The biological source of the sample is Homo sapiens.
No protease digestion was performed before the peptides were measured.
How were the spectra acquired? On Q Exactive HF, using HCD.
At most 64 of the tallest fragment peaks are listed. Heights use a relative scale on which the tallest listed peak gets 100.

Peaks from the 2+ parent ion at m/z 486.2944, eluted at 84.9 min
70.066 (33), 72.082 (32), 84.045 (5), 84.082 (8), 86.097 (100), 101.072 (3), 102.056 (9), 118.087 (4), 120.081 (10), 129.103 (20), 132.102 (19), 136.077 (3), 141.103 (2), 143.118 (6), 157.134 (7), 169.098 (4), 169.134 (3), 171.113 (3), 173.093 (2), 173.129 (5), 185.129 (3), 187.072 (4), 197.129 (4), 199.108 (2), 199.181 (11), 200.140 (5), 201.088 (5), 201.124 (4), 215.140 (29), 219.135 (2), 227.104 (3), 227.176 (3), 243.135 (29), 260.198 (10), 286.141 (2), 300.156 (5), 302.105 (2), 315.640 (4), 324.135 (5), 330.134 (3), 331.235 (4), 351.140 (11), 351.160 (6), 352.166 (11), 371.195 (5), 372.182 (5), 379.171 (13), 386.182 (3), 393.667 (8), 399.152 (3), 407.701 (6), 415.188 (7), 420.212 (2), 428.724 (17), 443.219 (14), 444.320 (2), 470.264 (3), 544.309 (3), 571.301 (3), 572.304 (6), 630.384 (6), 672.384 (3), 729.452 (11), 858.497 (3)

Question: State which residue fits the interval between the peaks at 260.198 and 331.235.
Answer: The interval measures 71.037 and matches alanine (A), residue mass 71.037.

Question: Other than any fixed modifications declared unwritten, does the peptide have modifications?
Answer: No, none to report.

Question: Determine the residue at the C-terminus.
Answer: The residue is leucine or isoleucine (L/I).

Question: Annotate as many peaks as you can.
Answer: 132.102 [y1 +L]; 260.198 [y2 +K]; 331.235 [y3 +A]; 444.320 [y4 +L]; 630.384 [y6 +GE]; 729.452 [y7 +V]; 858.497 [y8 +E]; 243.135 [b2 +LE]; 215.140 [a2]; 157.134 [LA-CO internal]; 185.129 [LA internal]; 187.072 [GE internal]; 200.140 [AK internal]; 286.141 [EVG internal]; 300.156 [GEL internal]; 371.195 [GELA internal]; 72.082 [immonium V]; 84.045 [immonium E-H2O]; 84.082 [immonium K-NH3]; 86.097 [immonium L/I]; 102.056 [immonium E]

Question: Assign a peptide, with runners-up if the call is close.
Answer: {"LEVGELAKL": "99%"}

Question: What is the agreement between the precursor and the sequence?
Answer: +4.5 ppm, based on a calculated m/z of 486.2922.

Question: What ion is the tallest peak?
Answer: The m/z 86.097 peak is immonium L/I, meaning the immonium ion of leucine or isoleucine.

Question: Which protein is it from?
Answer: N-alpha-acetyltransferase 50 (NAA50, Q9GZZ1), residues 40 to 48.